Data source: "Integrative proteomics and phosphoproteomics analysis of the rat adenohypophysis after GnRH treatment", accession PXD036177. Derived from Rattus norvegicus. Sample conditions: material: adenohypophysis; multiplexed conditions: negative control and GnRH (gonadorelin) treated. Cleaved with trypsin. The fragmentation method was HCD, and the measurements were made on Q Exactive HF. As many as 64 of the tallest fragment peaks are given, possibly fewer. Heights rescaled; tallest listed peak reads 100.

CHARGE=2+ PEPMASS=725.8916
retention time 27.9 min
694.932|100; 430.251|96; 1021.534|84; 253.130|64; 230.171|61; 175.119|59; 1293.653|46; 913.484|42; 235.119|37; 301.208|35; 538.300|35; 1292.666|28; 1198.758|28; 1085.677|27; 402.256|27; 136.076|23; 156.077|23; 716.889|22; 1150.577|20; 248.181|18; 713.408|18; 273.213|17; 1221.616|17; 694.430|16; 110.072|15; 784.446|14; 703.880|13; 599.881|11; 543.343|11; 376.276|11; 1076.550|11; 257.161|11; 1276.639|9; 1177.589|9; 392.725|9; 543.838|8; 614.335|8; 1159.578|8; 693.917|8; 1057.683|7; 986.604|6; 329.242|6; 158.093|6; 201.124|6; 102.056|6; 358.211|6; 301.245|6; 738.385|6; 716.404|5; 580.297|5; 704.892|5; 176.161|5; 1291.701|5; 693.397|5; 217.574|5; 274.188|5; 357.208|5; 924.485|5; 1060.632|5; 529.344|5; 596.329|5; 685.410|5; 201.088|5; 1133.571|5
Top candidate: (+229.16)-AEPSVAEYTVR (high)
Modifications: a TMT 6/10/11-plex tag on the N-terminus
Chemical formula: C61[13C]4H104N15[15N]O21
Calculated monoisotopic mass: 1449.7666 Da
Matched intensity: 53%
Bonds covered: 10 of 10
Source protein: DnaJ homolog subfamily C member 3 (Dnajc3, Q9R0T3)
Protein positions: 297-307
Protein's organism: Rattus norvegicus
Assignments:
| m/z | ion |
|---|---|
| 102.056 | E immonium |
| 136.076 | Y immonium |
| 158.093 | y1-NH3+ |
| 175.119 | y1+ |
| 201.088 | int(AE) |
| 201.124 | int(TV) |
| 230.171 | tag ion |
| 257.161 | y2-NH3+ |
| 273.213 | a1+ |
| 274.188 | y2+ |
| 301.208 | b1+ |
| 358.211 | y3-NH3+ |
| 402.256 | a2+ |
| 430.251 | b2+ |
| 538.300 | y4+ |
| 596.329 | b4-H2O+ |
| 614.335 | b4+ |
| 685.410 | a5+ |
| 713.408 | b5+ |
| 716.889 | prec-H2O++ |
| 738.385 | y6+ |
| 784.446 | b6+ |
| 913.484 | b7+ |
| 924.485 | y8+ |
| 1021.534 | y9+ |
| 1076.550 | b8+ |
| 1150.577 | y10+ |
| 1159.578 | b9-H2O+ |
| 1177.589 | b9+ |